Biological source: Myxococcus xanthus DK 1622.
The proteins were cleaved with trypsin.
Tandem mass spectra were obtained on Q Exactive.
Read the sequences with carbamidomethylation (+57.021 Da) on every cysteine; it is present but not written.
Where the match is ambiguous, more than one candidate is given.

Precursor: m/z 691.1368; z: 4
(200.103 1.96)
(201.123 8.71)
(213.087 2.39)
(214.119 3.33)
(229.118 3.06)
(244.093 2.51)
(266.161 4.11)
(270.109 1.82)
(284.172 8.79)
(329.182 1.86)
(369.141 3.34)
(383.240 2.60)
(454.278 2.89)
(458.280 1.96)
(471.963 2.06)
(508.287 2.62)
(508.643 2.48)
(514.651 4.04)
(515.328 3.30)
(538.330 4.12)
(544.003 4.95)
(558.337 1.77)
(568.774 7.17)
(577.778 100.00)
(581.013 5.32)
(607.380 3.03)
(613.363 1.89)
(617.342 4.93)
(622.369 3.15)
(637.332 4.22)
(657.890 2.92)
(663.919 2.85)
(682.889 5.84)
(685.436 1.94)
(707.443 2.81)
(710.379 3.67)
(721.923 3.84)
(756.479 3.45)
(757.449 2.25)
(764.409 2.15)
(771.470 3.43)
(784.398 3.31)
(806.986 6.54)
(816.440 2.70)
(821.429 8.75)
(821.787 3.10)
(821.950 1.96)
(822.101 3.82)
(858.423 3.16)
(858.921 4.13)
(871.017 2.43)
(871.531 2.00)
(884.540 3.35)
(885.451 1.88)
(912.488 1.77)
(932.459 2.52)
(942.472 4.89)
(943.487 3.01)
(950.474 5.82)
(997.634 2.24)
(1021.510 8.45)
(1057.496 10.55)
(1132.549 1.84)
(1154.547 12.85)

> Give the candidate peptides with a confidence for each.
GLKPVAIRLQHLSQAQAEGFYAVHK, firm

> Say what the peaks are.
284.17 y2; 383.24 y3; 454.28 y4; 617.34 y5; 764.41 y6; 821.43 y7; 950.47 y8; 1021.51 y9; 821.79 y22^3; 607.38 b11^2; 663.92 b12^2; 707.44 b13^2; 471.96 b13^3; 771.47 b14^2; 514.65 b14^3; 806.99 b15^2; 538.33 b15^3; 871.02 b16^2; 581.01 b16^3; 266.16 y2-H2O; 932.46 y8-H2O; 1132.55 y10-NH3; 329.18 int. LSQ
Apparently also in the isolation window: EVPDGTFEYLGR (2+), giving 229.12 b2; 508.29 y4; 637.33 y5; 784.40 y6; 885.45 y7; 942.47 y8; 1057.50 y9; 1154.55 y10